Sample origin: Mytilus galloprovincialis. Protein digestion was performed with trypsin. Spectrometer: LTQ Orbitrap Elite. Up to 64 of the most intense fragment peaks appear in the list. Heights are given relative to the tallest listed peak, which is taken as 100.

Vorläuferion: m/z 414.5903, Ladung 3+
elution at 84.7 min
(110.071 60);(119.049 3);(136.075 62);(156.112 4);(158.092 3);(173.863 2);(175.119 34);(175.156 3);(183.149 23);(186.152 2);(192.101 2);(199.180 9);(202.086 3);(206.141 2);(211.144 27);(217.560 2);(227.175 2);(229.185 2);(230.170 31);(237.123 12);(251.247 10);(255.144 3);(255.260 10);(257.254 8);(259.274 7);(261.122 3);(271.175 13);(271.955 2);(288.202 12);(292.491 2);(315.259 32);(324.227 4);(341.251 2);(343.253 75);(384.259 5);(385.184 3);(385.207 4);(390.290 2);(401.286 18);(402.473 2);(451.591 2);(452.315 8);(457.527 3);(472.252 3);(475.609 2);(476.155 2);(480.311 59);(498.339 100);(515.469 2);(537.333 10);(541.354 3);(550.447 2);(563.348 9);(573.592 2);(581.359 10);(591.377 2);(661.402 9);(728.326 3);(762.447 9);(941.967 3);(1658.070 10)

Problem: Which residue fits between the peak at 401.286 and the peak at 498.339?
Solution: A difference of 97.053 is observed; it matches proline (P), residue mass 97.053.

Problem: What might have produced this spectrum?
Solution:
* (+229.16)-IHTYPLIR 99%

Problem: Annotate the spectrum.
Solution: 110.071 = Imm-H, 136.075 = Imm-Y, 158.092 = y1-NH3, 175.119 = y1, 183.149 = PL-CO internal, 199.180 = LI-CO internal, 211.144 = PL internal, 227.175 = LI internal, 230.170 = tag ion, 261.122 = YP internal, 271.175 = y2-NH3, 288.202 = y2, 315.259 = a1, 324.227 = PLI internal, 343.253 = b1, 384.259 = y3-NH3, 401.286 = y3, 452.315 = a2, 480.311 = b2, 498.339 = y4, 563.348 = b3-H2O, 581.359 = b3, 661.402 = y5, 762.447 = y6

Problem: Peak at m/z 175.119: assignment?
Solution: The peak at m/z 175.119 belongs to y1, i.e. the last residue (R), charge 1+.

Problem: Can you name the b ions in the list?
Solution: b1, b2 and b3.

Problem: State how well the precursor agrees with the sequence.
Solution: Compared with the calculated m/z (414.5904), the error amounts to -0.3 ppm.